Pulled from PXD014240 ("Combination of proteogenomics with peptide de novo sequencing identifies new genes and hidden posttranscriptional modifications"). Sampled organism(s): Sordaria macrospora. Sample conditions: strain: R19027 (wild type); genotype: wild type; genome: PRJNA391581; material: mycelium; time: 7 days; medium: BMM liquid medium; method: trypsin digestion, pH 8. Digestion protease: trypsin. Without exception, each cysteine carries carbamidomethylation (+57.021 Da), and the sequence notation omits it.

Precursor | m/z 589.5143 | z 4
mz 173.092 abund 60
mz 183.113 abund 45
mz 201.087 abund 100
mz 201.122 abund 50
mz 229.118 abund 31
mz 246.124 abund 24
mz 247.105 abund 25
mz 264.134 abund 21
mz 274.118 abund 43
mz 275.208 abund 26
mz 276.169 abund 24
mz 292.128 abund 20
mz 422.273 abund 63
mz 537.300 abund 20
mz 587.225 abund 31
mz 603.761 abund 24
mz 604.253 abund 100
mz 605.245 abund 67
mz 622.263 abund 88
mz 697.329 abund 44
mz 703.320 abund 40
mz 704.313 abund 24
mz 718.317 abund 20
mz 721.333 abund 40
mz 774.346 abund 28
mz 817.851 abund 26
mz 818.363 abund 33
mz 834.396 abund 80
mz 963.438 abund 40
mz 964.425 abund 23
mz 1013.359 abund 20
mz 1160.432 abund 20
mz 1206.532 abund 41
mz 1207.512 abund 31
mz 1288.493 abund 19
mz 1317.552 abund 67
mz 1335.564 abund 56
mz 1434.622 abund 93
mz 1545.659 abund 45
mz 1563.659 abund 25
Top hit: QYSWGVAEVENEEHCDFKK (secure)
Molecular formula: C103H147N27O35S | Monoisotopic mass: 2354.0274 Da | Bond coverage: 13 of 18 | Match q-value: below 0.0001 | Protein match: Septin-type G domain-containing protein (SMACR_02641, A0A8S9A615) | Species: Sordaria macrospora | Measured neutral mass: 2354.028 Da | Order not fixed by the main ion series: Q1-Y2, S3-G5, N11-E12
Peak annotations:
mz 173.092 abund 60 [int AE-CO]
mz 183.113 abund 45 [none]
mz 201.087 abund 100 [int AE]
mz 201.122 abund 50 [int EV-CO]
mz 229.118 abund 31 [int EV]
mz 246.124 abund 24 [none]
mz 247.105 abund 25 [none]
mz 264.134 abund 21 [a2]
mz 274.118 abund 43 [b2-H2O]
mz 275.208 abund 26 [y2]
mz 276.169 abund 24 [int FK]
mz 292.128 abund 20 [b2]
mz 422.273 abund 63 [y3]
mz 537.300 abund 20 [y4]
mz 587.225 abund 31 [none]
mz 603.761 abund 24 [y9 2+]
mz 604.253 abund 100 [b5-H2O]
mz 605.245 abund 67 [b5-NH3]
mz 622.263 abund 88 [b5]
mz 697.329 abund 44 [y5]
mz 703.320 abund 40 [b6-H2O]
mz 704.313 abund 24 [b6-NH3]
mz 718.317 abund 20 [none]
mz 721.333 abund 40 [b6]
mz 774.346 abund 28 [b7-H2O]
mz 817.851 abund 26 [y13 2+]
mz 818.363 abund 33 [none]
mz 834.396 abund 80 [y6]
mz 963.438 abund 40 [y7]
mz 964.425 abund 23 [none]
mz 1013.359 abund 20 [none]
mz 1160.432 abund 20 [none]
mz 1206.532 abund 41 [y9]
mz 1207.512 abund 31 [none]
mz 1288.493 abund 19 [none]
mz 1317.552 abund 67 [y10-H2O]
mz 1335.564 abund 56 [y10]
mz 1434.622 abund 93 [y11]
mz 1545.659 abund 45 [y12-H2O]
mz 1563.659 abund 25 [y12]